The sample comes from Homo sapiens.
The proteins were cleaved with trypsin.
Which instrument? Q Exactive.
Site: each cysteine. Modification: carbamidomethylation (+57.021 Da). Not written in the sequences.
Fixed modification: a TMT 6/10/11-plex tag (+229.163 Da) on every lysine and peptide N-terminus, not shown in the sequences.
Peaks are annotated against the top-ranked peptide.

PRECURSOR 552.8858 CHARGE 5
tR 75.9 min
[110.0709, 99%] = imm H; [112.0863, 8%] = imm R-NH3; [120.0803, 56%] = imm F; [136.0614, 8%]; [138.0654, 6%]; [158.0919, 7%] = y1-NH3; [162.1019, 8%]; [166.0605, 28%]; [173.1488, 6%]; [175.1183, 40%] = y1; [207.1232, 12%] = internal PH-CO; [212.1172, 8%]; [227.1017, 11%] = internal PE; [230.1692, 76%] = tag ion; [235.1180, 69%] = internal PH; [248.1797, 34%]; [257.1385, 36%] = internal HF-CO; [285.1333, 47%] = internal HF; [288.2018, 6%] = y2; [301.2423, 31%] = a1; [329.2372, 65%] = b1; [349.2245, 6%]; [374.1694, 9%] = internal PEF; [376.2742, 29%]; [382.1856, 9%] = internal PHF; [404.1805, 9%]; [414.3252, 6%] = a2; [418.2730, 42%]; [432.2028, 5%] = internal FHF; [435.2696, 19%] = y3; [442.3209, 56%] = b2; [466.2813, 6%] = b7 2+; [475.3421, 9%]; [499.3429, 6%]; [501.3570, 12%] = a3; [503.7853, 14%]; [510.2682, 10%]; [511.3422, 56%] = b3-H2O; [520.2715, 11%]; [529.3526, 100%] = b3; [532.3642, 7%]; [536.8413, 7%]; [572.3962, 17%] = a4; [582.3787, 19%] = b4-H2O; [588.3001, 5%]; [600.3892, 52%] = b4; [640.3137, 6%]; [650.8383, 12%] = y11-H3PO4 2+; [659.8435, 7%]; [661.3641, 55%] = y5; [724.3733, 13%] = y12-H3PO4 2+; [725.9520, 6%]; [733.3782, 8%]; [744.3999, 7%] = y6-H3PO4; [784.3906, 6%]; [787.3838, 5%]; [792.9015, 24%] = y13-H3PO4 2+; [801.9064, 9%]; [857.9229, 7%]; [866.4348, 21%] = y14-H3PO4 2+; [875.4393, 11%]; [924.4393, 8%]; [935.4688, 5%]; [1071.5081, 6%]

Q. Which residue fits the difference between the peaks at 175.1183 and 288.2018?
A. Gap 113.0835: leucine or isoleucine (L/I), residue mass 113.0841.

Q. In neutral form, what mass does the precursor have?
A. 2759.393 Da, i.e. (m/z − 1.00728) × 5.

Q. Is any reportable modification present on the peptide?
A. Yes, it carries phosphorylation on T16.

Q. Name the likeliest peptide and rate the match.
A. VLSAPPHFHFGQTNRT[Phospho]PEFLR
Reliability: 0.90
Could also be: VLSAPPHFHFGQT[Phospho]NRTPEFLR, 0.05

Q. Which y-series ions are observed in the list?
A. y1, y2, y3 and y5.